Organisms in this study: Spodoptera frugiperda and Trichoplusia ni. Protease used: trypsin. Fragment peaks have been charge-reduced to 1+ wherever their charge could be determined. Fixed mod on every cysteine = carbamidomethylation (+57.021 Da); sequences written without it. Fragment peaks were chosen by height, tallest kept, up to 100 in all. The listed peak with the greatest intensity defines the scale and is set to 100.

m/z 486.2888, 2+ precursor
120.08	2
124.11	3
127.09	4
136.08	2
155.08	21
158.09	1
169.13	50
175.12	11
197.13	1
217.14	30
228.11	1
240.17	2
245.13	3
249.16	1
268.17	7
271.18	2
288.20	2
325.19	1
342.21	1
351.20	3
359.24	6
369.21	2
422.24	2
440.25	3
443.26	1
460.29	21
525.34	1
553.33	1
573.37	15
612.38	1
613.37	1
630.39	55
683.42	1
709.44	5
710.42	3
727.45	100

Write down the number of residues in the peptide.
9 residues in total.

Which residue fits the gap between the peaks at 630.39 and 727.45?
For a gap of 97.06, the match is proline (P), with residue mass 97.05.

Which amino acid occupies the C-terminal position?
Arginine, i.e. R.

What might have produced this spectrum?
LMPGLTALR - near certain

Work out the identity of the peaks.
175.12 (y1), 288.20 (y2), 359.24 (y3), 460.29 (y4), 573.37 (y5), 630.39 (y6), 727.45 (y7), 245.13 (b2), 158.09 (y1-NH3), 271.18 (y2-NH3), 342.21 (y3-NH3), 443.26 (y4-NH3), 612.38 (y6-H2O), 613.37 (y6-NH3), 709.44 (y7-H2O), 710.42 (y7-NH3), 217.14 (a2), 127.09 (PG-CO internal), 155.08 (PG internal), 268.17 (PGL internal), 369.21 (PGLT internal), 440.25 (PGLTA internal), 553.33 (PGLTAL internal)

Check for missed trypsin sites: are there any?
No missed sites.

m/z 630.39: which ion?
At m/z 630.39: y6, corresponding to the last 6 residues (GLTALR), charge 1+.

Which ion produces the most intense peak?
m/z 727.45, ion y7, the last 7 residues (PGLTALR), charge 1+.

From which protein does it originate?
fumarate hydratase (LOC118267378, A0A9R0EIQ5, Spodoptera frugiperda), residues 196 to 204; it is shared, with other genes numbering 1.